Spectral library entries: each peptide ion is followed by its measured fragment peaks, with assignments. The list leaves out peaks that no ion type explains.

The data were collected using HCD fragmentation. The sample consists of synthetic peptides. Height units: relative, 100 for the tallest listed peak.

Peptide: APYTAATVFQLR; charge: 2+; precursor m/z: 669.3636
(120.0804 3) imm. F
(136.0756 36) imm. Y
(141.1022 39) a2
(169.0970 45) b2
(173.0920 4) internal-TA
(173.1290 4) internal-TV-CO
(175.1192 12) y1
(201.1237 3) internal-TV
(233.1302 60) internal-PY-CO
(237.1239 4) internal-YT-CO
(247.1089 5) internal-YT-H2O
(261.1245 34) internal-PY
(265.1201 8) internal-YT
(288.2031 7) y2
(314.1506 6) b3-H2O
(332.1598 17) b3
(344.1601 21) internal-PYT-H2O
(362.1713 21) internal-PYT
(399.2359 3) y3-NH3
(405.2134 5) a4
(415.1959 16) b4-H2O
(416.2621 6) y3
(433.2059 20) b4
(476.2521 9) a5
(486.2333 9) b5-H2O
(504.2431 11) b5
(546.3072 3) y4-NH3
(547.2891 4) a6
(557.2722 5) b6-H2O
(563.3314 23) y4
(575.2763 3) b6
(576.3128 4) y10-H2O 2+
(624.8397 16) y11-H2O 2+
(633.8438 14) y11 2+
(660.3580 10) prec-H2O 2+
(662.3983 20) y5
(763.4446 56) y6
(816.4649 3) y7-H2O
(834.4821 80) y7
(905.5192 87) y8
(988.5552 7) y9-H2O
(1006.5669 100) y9
(1151.6171 5) y10-H2O
(1169.6282 61) y10
Estimated confidence: 0.99